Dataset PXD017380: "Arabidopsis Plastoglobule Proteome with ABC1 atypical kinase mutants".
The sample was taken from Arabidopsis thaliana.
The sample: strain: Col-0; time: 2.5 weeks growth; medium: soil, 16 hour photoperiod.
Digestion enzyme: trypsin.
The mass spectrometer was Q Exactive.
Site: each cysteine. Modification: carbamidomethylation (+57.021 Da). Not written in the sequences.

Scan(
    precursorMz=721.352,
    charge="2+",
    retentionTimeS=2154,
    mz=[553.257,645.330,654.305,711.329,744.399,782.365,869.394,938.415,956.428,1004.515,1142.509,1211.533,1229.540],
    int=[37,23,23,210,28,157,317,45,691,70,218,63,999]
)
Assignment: VISWSSAGTCGFR[Methyl] - 0.85
Chemical formula: C63H96N18O19S | Share of listed intensity explained: 96% | Bonds covered: 8 of 12 | From protein: Small ribosomal subunit protein uS11c (rps11, P56802) | Organism: Arabidopsis thaliana | Order not fixed by the main ion series: V1-I2, C10-R13
Peak labels:
553.257  y_4
654.305  y_5
711.329  y_6
782.365  y_7
869.394  y_8
938.415  y_9-H2O
956.428  y_9
1142.509  y_10
1211.533  y_11-H2O
1229.540  y_11